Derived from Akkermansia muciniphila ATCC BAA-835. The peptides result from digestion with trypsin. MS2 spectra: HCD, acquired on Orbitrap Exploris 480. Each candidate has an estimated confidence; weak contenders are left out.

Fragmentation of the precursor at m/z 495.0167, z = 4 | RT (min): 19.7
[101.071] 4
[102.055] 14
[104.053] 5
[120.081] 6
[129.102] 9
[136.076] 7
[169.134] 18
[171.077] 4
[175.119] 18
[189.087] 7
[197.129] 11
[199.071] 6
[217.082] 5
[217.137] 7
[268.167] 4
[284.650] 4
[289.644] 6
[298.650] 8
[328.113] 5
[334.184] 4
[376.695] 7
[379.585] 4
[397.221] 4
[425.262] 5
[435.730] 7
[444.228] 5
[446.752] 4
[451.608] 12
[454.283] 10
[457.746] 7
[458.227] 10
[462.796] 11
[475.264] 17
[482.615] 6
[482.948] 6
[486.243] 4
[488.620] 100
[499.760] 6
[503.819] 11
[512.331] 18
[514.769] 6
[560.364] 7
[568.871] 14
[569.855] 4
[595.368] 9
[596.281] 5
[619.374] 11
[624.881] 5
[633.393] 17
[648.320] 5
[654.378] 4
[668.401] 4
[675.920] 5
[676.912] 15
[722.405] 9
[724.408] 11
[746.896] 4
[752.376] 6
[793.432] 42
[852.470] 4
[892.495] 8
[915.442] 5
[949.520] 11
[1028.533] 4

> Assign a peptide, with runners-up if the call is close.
{"SRHSQVGYLPQEGIHIR": 0.99}

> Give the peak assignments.
175.119 is y1 | 425.262 is y3 | 595.368 is y5 | 724.408 is y6 | 852.470 is y7 | 949.520 is y8 | 475.264 is y8^2 | 596.281 is b5 | 298.650 is b5^2 | 752.376 is b7 | 376.695 is b7^2 | 915.442 is b8 | 458.227 is b8^2 | 1028.533 is b9 | 514.769 is b9^2 | 746.896 is y13-NH3^2 | 289.644 is b5-H2O^2 | 101.071 is imm Q | 102.055 is imm E | 136.076 is imm Y

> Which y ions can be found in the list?
y1, y3, y5, y6, y7 and y8.